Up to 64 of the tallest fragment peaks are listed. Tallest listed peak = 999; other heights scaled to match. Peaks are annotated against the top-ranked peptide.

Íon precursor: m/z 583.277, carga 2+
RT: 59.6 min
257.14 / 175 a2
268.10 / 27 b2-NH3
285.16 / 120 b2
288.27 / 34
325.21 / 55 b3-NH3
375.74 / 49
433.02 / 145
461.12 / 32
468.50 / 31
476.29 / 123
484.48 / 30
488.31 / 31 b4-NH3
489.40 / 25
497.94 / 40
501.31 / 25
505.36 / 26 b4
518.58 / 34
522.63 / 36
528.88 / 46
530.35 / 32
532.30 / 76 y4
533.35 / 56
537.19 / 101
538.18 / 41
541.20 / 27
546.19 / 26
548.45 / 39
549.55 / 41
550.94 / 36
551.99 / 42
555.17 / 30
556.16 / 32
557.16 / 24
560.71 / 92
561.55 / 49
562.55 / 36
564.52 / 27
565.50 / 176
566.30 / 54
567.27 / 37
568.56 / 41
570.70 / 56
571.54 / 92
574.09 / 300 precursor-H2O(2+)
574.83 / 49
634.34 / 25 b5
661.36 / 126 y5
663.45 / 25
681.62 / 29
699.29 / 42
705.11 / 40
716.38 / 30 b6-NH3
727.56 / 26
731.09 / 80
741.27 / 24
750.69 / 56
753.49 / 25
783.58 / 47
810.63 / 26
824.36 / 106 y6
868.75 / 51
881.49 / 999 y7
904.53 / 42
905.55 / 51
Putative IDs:
  [Carbamidomethyl]-NLGYEVEER	leaning, 75%

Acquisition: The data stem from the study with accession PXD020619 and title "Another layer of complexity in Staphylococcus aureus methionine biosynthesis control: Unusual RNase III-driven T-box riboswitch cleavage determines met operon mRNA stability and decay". Source organism: Staphylococcus aureus subsp. aureus str. Newman. Proteolysis was carried out with trypsin. How were the ions fragmented? By CID. Fragment masses are of low resolution, good to about 0.5 m/z.